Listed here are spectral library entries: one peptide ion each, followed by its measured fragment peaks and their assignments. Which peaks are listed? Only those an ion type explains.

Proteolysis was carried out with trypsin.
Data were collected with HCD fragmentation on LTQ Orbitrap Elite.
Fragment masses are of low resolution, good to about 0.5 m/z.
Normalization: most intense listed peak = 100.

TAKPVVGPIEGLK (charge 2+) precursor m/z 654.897
129.13:100 [y1-H2O],
145.10:5 [a2],
147.10:6 [y1],
173.09:3 [b2],
301.22:5 [b3],
317.25:4 [y3],
446.35:5 [y4],
480.32:3 [b5-NH3],
569.05:25 [y11(2+)],
596.39:5 [b6],
597.37:2 [b6 isotope],
713.49:23 [y7],
714.49:5 [y7 isotope],
794.53:2 [y8-H2O],
812.57:16 [y8],
813.51:5 [y8 isotope],
911.62:7 [y9],
912.53:2 [y9 isotope],
990.68:3 [y10-H2O],
1008.63:86 [y10],
1009.65:39 [y10 isotope]
Posterior probability: 99%

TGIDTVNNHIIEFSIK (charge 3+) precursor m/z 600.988
147.10:12 [y1],
159.03:15 [b2],
260.15:7 [y2],
347.24:7 [y3],
387.15:8 [b4],
494.34:10 [y4],
569.27:6 [b6-H2O],
623.36:9 [y5],
657.67:17 [y11(2+)],
707.88:15 [y12(2+)],
736.50:11 [y6],
765.70:100 [y13(2+)],
822.28:24 [y14(2+)],
850.71:25 [y15(2+)]
Posterior probability: 99%

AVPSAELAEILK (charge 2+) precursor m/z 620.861
129.05:5 [y1-H2O],
143.07:10 [a2],
147.08:6 [y1],
171.15:5 [b2],
260.09:2 [y2],
373.35:3 [y3],
502.33:2 [y4],
535.95:100 [y10(2+)],
573.42:5 [y5],
686.43:6 [y6],
687.41:2 [y6 isotope],
815.49:5 [y7],
816.44:2 [y7 isotope],
886.60:10 [y8],
887.54:2 [y8 isotope],
973.61:15 [y9],
974.60:5 [y9 isotope],
1070.63:13 [y10],
1071.63:6 [y10 isotope]
Posterior probability: 99%

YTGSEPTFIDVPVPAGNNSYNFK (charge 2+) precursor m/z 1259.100
265.16:5 [b2],
520.18:6 [b5-H2O],
718.27:7 [b7-H2O],
736.40:5 [b7],
772.32:5 [y6],
818.11:9 [y15(2+)],
865.32:8 [b8-H2O],
883.50:9 [b8],
886.52:6 [y7],
943.56:9 [y8],
944.43:5 [y8 isotope],
978.42:5 [b9-H2O],
1014.47:6 [y9],
1093.49:9 [b10-H2O or y10-H2O],
1094.53:18 [y10-NH3 or b10-NH3],
1111.56:100 [y10 or b10],
1210.62:10 [y11 or b11],
1290.76:12 [y12-NH3],
1291.71:6 [y12-NH3 isotope],
1307.69:83 [y12],
1308.71:60 [y12 isotope],
1406.78:20 [y13 or b13],
1521.83:16 [y14],
1522.83:17 [y14 isotope],
1634.91:5 [y15],
1979.98:7 [y18]
Posterior probability: 99%